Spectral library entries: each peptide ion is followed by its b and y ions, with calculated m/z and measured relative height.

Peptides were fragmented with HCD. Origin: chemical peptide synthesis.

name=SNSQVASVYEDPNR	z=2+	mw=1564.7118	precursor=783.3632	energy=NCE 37
Product m/z	RelativeIntensity	assignment
175.119	10	y1
202.082	21	b2
289.114	9	b3
386.215	100	y3
417.173	4	b4
501.242	7	y4
516.241	3	b5
630.284	4	y5
793.348	15	y6
892.416	7	y7
979.448	20	y8
1050.485	35	y9
1149.553	14	y10
1277.612	2	y11
1364.644	2	y12
//

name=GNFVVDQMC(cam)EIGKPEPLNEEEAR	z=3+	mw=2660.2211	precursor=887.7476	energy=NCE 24
Product m/z	RelativeIntensity	assignment
172.072	17	b2
246.156	3	y2
319.140	51	b3
375.199	1	y3
418.208	25	b4
479.235	6	y8(2+)
504.241	1	y4
517.277	8	b5
592.283	11	y10(2+)
632.304	2	b6
656.331	7	y11(2+)
684.841	16	y12(2+)
741.383	5	y13(2+)
747.327	3	y6
760.362	2	b7
805.905	3	y14(2+)
885.920	15	y15(2+)
891.403	2	b8
951.440	17	y16(2+)
957.464	11	y8
1015.470	16	y17(2+)
1072.983	71	y18(2+)
1086.506	1	y9
1122.517	100	y19(2+)
1172.051	30	y20(2+)
1183.559	23	y10
1245.586	5	y21(2+)
1293.560	2	b11
1368.675	3	y12
//

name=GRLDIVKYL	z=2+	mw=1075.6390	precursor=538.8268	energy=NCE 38
Product m/z	RelativeIntensity	assignment
132.102	5	y1
214.130	7	b2
295.165	31	y2
327.214	3	b3
423.260	7	y3
442.241	100	b4
473.279	27	b8(2+)
555.325	97	b5
654.393	98	b6
782.488	90	b7
//

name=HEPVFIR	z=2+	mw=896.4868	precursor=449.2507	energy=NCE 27
Product m/z	RelativeIntensity	assignment
175.119	5	y1
267.109	58	b2
288.203	1	y2
435.271	1	y3
631.393	100	y5
760.435	15	y6
//

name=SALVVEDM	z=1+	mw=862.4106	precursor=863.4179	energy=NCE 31
Product m/z	RelativeIntensity	assignment
150.058	5	y1
159.076	8	b2
265.085	14	y2
272.160	100	b3
371.229	70	b4
394.128	4	y3
470.297	12	b5
493.196	4	y4
599.340	2	b6
714.367	1	b7
//

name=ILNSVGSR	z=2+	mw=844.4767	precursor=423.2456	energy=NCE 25
Product m/z	RelativeIntensity	assignment
227.175	23	b2
310.162	1	y6(2+)
319.172	8	y3
341.218	3	b3
366.704	2	y7(2+)
418.241	8	y4
428.250	1	b4
505.273	15	y5
619.316	100	y6
732.400	18	y7
//

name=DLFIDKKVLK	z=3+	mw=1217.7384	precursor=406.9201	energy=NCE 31
Product m/z	RelativeIntensity	assignment
147.113	25	y1
229.118	27	b2
260.197	15	y2
308.231	18	y5(2+)
359.265	12	y3
365.745	15	y6(2+)
376.187	12	b3
422.287	40	y7(2+)
487.360	8	y4
495.821	100	y8(2+)
552.363	2	y9(2+)
615.455	12	y5
730.482	50	y6
843.566	8	y7
//

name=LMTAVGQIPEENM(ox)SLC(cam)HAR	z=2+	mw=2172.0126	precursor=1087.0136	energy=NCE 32
Product m/z	RelativeIntensity	assignment
175.119	8	y1
245.132	13	b2
246.156	7	y2
346.180	20	b3
383.215	12	y3
417.217	18	b4
516.285	12	b5
543.246	7	y4
573.307	5	b6
656.330	8	y5
680.293	20	y11(2+)
701.365	12	b7
743.362	8	y6
1004.440	10	y8
1133.483	8	y9
1359.578	100	y11
1472.662	15	y12
1657.742	17	y14
//

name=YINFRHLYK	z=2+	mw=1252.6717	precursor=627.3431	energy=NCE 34
Product m/z	RelativeIntensity	assignment
147.113	100	y1
277.155	16	b2
310.176	64	y2
416.217	26	b6(2+)
423.260	8	y3
472.759	18	b7(2+)
489.269	17	y7(2+)
538.266	10	b4
545.811	19	y8(2+)
560.319	8	y4
694.367	32	b5
716.420	11	y5
831.426	70	b6
863.489	20	y6
944.510	43	b7
977.532	98	y7
1090.616	10	y8
1107.573	15	b8
//

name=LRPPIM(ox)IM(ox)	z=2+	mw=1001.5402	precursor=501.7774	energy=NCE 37
Product m/z	RelativeIntensity	assignment
166.053	100	y1
232.653	12	b4(2+)
270.192	38	b2
279.137	39	y2
289.195	4	b5(2+)
362.712	6	b6(2+)
367.245	17	b3
426.173	4	y3
464.298	4	b4
577.382	90	b5
636.310	2	y5
724.417	42	b6
733.362	4	y6
837.502	4	b7
//

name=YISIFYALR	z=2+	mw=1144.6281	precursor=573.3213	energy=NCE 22
Product m/z	RelativeIntensity	assignment
175.119	1	y1
277.155	33	b2
288.203	2	y2
359.240	3	y3
364.187	8	b3
435.248	2	y7(2+)
477.271	2	b4
491.790	1	y8(2+)
522.303	10	y4
624.339	1	b5
669.372	26	y5
782.456	9	y6
869.488	100	y7
982.572	3	y8
//

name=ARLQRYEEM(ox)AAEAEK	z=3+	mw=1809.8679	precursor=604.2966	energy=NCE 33
Product m/z	RelativeIntensity	assignment
147.113	100	y1
228.146	7	b2
276.155	26	y2
313.198	7	b5(2+)
341.230	2	b3
347.193	37	y3
459.251	15	b7(2+)
469.288	5	b4
476.235	7	y4
523.773	21	b8(2+)
547.272	7	y5
597.290	16	b9(2+)
618.309	9	y6
632.809	27	b10(2+)
668.327	26	b11(2+)
732.849	86	b12(2+)
765.345	2	y7
768.367	36	b13(2+)
792.372	6	y13(2+)
832.888	38	b14(2+)
894.387	2	y8
//

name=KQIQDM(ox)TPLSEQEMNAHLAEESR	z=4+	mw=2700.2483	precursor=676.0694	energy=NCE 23
Product m/z	RelativeIntensity	assignment
262.151	7	y2
370.245	7	b3
380.687	14	b6(2+)
431.210	18	b7(2+)
456.730	11	y8(2+)
479.737	7	b8(2+)
498.303	4	b4
513.752	7	y9(2+)
536.279	4	b9(2+)
544.242	7	y14(3+)
579.272	18	y10(2+)
591.273	7	y5
613.330	7	b5
614.288	100	y16(3+)
643.793	29	y11(2+)
647.971	7	y17(3+)
704.357	4	y6
707.823	29	y12(2+)
760.366	14	b6
772.344	29	y13(2+)
815.860	86	y14(2+)
861.413	43	b7
872.402	18	y15(2+)
920.928	71	y16(2+)
971.452	7	y17(2+)
1071.550	4	b9
//